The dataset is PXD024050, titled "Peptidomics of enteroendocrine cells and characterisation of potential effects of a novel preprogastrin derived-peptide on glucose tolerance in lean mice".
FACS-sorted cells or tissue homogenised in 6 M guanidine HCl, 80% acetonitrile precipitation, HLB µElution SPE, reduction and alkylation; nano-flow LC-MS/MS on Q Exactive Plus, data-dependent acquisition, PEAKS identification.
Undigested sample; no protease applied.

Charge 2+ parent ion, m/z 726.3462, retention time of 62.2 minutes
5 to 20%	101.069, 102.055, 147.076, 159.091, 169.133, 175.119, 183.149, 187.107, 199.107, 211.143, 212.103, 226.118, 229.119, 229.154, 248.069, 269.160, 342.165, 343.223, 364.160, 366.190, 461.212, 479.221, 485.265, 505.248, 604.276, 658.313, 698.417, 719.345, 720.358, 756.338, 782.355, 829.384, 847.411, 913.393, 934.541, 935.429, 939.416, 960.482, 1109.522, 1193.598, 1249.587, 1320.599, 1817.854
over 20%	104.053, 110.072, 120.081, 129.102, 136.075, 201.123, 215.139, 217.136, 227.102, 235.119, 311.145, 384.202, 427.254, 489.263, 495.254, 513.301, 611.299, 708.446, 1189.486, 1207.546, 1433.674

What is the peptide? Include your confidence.
MLSC[+57.0215]LQSHPEHI [highly likely]

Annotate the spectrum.
102.055 -> imm E; 104.053 -> imm M; 110.072 -> imm H; 217.136 -> a2; 269.160 -> y2; 364.160 -> int HPE; 479.221 -> b8^2; 495.254 -> y4; 604.276 -> y10^2; 719.345 -> y6; 829.384 -> y7-H2O; 847.411 -> y7; 939.416 -> b8-H2O; 960.482 -> y8; 1207.546 -> y10

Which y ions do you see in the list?
y2, y4, y6, y7, y8 and y10.